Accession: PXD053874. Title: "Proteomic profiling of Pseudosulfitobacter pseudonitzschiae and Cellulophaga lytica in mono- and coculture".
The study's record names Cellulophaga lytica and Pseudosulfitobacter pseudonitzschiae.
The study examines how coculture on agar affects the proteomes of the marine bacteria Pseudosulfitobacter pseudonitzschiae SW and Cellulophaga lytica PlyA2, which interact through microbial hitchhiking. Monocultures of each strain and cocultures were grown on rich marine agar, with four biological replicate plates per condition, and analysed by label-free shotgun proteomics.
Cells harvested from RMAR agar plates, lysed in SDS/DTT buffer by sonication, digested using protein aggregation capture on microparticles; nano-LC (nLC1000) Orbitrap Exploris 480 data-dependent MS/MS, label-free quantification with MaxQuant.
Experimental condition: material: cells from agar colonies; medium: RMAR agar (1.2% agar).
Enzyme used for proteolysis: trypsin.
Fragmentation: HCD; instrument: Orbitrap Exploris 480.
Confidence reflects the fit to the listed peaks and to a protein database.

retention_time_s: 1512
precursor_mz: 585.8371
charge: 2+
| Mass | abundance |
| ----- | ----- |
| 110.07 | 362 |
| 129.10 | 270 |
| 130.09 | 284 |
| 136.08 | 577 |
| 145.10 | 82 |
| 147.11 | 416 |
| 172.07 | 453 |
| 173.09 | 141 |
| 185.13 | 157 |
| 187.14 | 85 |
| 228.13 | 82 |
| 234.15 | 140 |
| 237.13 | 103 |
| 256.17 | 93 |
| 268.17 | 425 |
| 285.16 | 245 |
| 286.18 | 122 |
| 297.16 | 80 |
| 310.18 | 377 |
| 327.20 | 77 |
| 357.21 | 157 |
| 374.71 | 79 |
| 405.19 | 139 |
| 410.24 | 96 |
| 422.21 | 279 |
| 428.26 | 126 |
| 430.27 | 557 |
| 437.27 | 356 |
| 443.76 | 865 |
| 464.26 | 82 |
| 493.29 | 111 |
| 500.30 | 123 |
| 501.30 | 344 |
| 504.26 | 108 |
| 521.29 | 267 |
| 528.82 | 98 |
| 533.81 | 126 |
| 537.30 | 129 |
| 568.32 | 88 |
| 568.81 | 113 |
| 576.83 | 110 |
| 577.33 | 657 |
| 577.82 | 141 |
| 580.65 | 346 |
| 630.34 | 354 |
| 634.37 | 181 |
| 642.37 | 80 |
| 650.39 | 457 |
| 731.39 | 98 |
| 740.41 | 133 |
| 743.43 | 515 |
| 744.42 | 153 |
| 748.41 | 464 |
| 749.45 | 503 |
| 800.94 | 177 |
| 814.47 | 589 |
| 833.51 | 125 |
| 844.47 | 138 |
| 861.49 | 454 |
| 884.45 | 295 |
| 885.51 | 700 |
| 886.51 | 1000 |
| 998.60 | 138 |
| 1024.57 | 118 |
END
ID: NGIHVINLYK
Confidence: very strong, 99%
Calculated monoisotopic mass: 1169.6557 Da | Bonds covered: 9 of 9 | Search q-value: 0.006 | Protein: Small ribosomal subunit protein uS2 (rpsB, F0RC28) | Location: 37-46 | Taxon: Cellulophaga lytica | Precursor neutral mass: 1169.660 Da
Annotation: 147.11 -> y1, 310.18 -> y2, 537.30 -> y4, 650.39 -> y5, 749.45 -> y6, 886.51 -> y7, 443.76 -> y7^2+, 500.30 -> y8^2+, 528.82 -> y9^2+, 172.07 -> b2, 285.16 -> b3, 422.21 -> b4, 521.29 -> b5, 634.37 -> b6, 748.41 -> b7, 374.71 -> b7^2+, 861.49 -> b8, 1024.57 -> b9, 129.10 -> y1-18, 130.09 -> y1-17, 405.19 -> b4-17, 504.26 -> b5-17, 731.39 -> b7-17, 844.47 -> b8-17, 493.29 -> a5, 576.83 -> precursor-18^2+, 228.13 -> internal IN, 237.13 -> internal HV, 327.20 -> internal VIN, 464.26 -> internal HVIN, 110.07 -> immonium H, 136.08 -> immonium Y